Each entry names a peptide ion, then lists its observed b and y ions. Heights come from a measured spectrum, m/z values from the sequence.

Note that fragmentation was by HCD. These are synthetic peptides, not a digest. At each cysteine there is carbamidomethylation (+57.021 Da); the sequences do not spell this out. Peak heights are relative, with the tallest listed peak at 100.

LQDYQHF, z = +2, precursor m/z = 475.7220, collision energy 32
166.086:3 = y1
242.150:20 = b2
297.637:3 = y4++
303.145:100 = y2
357.177:6 = b3
431.204:9 = y3
594.267:17 = y4
709.294:60 = y5
837.353:14 = y6

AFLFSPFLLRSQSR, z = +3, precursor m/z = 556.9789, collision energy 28
219.113:32 = b2
332.197:9 = b3
552.320:16 = y9++
595.836:43 = y10++
596.847:6 = b10++
669.370:100 = y11++
725.912:91 = y12++
799.446:2 = y13++

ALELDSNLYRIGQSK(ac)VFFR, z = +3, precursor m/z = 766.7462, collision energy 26
175.119:2 = y1
185.128:44 = b2
314.171:29 = b3
322.187:2 = y2
413.235:1 = y6++
427.255:4 = b4
469.256:5 = y3
542.282:3 = b5
568.324:5 = y4
588.306:2 = b10++
640.367:12 = y10++
721.899:27 = y11++
738.430:3 = y5
778.441:15 = y12++
825.462:6 = y6
835.462:17 = y13++
856.441:2 = b8
878.978:51 = y14++
936.492:100 = y15++
953.520:4 = y7
993.034:85 = y16++
1010.542:7 = y8
1057.555:92 = y17++
1114.097:1 = y18++
1123.626:3 = y9
1175.605:2 = b10
1288.690:1 = b11